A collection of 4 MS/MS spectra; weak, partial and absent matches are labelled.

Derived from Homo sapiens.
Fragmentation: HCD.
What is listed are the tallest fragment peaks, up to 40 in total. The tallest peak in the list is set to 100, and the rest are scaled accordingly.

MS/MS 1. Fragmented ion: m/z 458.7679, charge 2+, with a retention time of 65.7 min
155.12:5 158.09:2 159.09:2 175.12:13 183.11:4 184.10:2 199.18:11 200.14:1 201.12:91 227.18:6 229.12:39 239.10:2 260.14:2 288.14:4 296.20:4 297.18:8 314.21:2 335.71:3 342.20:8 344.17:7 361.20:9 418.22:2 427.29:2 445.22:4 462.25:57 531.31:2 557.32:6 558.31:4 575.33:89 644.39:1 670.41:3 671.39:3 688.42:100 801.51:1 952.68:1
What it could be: {"N(+0.98)LLLTWR": "likely", "N(+0.98)IILTWR": "unlikely"}
Assigned peaks for the leading candidate: 175.12 is y1, 361.20 is y2, 462.25 is y3, 575.33 is y4, 688.42 is y5, 801.51 is y6, 229.12 is b2, 342.20 is b3, 158.09 is y1-NH3, 344.17 is y2-NH3, 445.22 is y3-NH3, 557.32 is y4-H2O, 558.31 is y4-NH3, 670.41 is y5-H2O, 671.39 is y5-NH3, 335.71 is y5-H2O++, 201.12 is a2, 314.21 is a3, 199.18 is internal LL-CO, 227.18 is internal LL, 260.14 is internal TW-CO, 288.14 is internal TW, 159.09 is Imm-W

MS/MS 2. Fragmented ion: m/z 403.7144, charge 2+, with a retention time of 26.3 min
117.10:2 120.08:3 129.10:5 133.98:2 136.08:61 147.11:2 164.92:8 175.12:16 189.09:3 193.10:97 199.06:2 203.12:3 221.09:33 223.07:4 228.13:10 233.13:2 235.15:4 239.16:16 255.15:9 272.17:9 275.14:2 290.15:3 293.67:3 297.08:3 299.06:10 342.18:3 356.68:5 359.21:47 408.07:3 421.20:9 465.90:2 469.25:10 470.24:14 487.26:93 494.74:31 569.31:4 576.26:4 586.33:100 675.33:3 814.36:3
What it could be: {"GYVQSPR": "confident"}
Order not fixed by the main ion series: G1-Y2
Assigned peaks: 175.12 is y1, 272.17 is y2, 359.21 is y3, 487.26 is y4, 586.33 is y5, 293.67 is y5++, 221.09 is b2, 255.15 is y2-NH3, 342.18 is y3-NH3, 469.25 is y4-H2O, 470.24 is y4-NH3, 569.31 is y5-NH3, 193.10 is a2, 228.13 is internal VQ, 136.08 is Imm-Y

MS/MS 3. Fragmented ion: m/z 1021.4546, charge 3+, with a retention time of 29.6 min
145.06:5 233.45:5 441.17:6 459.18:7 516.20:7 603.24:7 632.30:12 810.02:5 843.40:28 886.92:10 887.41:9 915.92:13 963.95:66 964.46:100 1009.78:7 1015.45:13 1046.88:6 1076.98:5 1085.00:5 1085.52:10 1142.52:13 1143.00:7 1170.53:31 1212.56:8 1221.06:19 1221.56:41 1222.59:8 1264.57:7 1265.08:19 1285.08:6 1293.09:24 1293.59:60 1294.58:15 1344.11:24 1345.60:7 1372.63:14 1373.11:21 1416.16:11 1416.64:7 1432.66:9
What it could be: {"SGSSGTGSTGN(+0.98)QNPGSPRPGSTGTWNPGSSER": "unlikely", "SGSSGTGSTGNQN(+0.98)PGSPRPGSTGTWNPGSSER": "unlikely", "SGSSGTGSTGNQ(+0.98)NPGSPRPGSTGTWNPGSSER": "unlikely"}
Assigned peaks for the leading candidate: 632.30 is y6, 1432.66 is y14, 843.40 is y16++, 886.92 is y17++, 963.95 is y19++, 1085.00 is y21++, 1142.52 is y22++, 1221.56 is y24++, 1265.08 is y25++, 1293.59 is y26++, 1344.11 is y27++, 1372.63 is y28++, 145.06 is b2, 1015.45 is b23++, 1264.57 is b27++, 1212.56 is y24-H2O++, 1285.08 is y26-NH3++, 459.18 is b6-H2O, 516.20 is b7-H2O, 603.24 is b8-H2O, 964.46 is y19++ 13C

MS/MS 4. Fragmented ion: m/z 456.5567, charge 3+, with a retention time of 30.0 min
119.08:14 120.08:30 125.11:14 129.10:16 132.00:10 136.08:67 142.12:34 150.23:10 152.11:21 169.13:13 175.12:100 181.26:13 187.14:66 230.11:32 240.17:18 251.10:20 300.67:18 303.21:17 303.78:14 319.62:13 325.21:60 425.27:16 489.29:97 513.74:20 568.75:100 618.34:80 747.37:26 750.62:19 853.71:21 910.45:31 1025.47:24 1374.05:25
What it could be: {"LTQDYEEWKR": "confident"}
Order not fixed by the main ion series: L1-Q3
Assigned peaks: 175.12 is y1, 303.21 is y2, 489.29 is y3, 618.34 is y4, 747.37 is y5, 910.45 is y6, 1025.47 is y7, 300.67 is y4-H2O++, 568.75 is y8-NH3++, 187.14 is a2, 230.11 is internal TQ, 136.08 is Imm-Y